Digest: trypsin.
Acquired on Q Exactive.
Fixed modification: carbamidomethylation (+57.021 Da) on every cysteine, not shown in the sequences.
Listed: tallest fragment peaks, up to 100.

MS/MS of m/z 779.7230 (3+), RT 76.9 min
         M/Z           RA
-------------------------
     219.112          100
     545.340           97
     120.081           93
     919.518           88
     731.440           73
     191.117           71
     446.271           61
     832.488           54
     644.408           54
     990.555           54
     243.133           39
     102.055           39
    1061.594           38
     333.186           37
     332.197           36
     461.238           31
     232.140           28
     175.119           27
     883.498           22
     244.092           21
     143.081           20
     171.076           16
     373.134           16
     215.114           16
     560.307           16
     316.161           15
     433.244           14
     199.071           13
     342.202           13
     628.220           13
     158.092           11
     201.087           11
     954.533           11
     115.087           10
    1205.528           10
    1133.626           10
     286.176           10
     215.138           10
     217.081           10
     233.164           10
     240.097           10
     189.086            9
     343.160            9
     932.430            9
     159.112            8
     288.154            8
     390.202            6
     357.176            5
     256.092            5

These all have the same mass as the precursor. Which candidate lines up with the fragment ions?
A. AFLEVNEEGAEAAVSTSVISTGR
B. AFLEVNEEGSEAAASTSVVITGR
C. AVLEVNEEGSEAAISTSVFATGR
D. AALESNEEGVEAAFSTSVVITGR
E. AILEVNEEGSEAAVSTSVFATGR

B. Number of matched b and y ions: 8 for A, 17 for B, 3 for C, 10 for D and 3 for E.

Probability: 0.99
Fragment annotation:
219.11,b2
545.34,y5
120.08,Imm-F
919.52,y9
731.44,y7
191.12,a2
446.27,y4
832.49,y8
644.41,y6
990.56,y10
243.13,int(LE)
102.06,Imm-E
1061.59,y11
333.19,y3
332.20,b3
461.24,b4
232.14,y2
175.12,y1
244.09,int(NE)
143.08,int(AA)
171.08,int(ST-H2O)
373.13,int(NEE)
215.11,y2-NH3
560.31,b5
316.16,y3-NH3
433.24,a4
199.07,int(SE-H2O)
342.20,int(LEV)
158.09,y1-NH3
201.09,int(EA)
115.09,int(AA-CO)
1205.53,b11
286.18,int(SVV)
215.14,int(IT)
217.08,int(SE)
189.09,int(ST)
343.16,int(EVN)
932.43,b8
288.15,int(TSV)
390.20,int(FLE)